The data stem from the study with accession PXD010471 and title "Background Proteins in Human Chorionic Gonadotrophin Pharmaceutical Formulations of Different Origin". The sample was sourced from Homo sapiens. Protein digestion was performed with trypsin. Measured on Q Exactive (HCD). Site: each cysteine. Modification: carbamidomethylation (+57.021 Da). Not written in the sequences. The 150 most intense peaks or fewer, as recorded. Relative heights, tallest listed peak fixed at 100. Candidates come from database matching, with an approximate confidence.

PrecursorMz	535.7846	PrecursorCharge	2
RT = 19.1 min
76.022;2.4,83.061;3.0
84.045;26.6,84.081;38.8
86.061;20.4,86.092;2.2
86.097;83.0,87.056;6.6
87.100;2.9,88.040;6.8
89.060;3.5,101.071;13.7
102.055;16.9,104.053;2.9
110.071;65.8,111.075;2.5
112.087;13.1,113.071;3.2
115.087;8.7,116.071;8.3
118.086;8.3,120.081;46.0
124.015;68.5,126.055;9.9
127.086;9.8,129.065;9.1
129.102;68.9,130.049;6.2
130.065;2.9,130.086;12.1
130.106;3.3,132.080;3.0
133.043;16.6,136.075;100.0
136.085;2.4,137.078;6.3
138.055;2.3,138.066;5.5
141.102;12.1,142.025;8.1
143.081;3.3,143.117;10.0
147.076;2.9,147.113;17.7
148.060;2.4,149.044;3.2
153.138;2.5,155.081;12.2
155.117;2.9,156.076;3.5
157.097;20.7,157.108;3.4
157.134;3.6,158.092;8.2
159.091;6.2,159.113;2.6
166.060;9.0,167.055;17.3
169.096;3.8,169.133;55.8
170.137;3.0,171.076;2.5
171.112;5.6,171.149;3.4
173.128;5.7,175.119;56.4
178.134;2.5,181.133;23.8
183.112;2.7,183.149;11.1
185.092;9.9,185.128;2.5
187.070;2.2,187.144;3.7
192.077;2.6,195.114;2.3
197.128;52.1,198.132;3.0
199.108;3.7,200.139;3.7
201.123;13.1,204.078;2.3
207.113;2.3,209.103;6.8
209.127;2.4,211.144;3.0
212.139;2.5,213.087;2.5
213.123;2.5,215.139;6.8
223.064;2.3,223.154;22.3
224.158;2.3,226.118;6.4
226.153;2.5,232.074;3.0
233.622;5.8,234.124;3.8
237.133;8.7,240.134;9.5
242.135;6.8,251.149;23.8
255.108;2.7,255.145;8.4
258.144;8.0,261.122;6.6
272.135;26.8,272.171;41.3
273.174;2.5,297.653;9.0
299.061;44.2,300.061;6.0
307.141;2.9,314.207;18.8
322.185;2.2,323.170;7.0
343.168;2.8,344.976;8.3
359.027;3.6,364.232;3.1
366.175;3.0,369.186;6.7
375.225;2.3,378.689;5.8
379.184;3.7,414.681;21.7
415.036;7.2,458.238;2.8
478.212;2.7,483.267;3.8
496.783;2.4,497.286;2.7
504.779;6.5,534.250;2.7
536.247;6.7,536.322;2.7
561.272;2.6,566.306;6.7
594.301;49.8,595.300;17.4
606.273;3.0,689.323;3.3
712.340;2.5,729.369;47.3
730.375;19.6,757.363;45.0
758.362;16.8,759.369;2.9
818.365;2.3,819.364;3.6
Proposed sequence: RDPPQYPVV, weak, 50%; something unlisted, weak, 50%
Assigned peaks: 136.075: imm(Y), 594.301: b5, 729.369: a6, 757.363: b6, 272.135: b2, 84.045: imm(Q-NH3), 730.375: a6 isotope, 314.207: y3, 595.300: b5 isotope, 758.362: b6 isotope, 101.071: imm(Q), 112.087: imm(R-NH3), 297.653: b5++, 118.086: y1, 88.040: imm(D), 566.306: a5, 369.186: b3, 137.078: imm(Y) isotope, 233.622: b4++, 234.124: b4++ isotope, 379.184: b6++, 759.369: b6 2nd isotope, 255.108: b2-NH3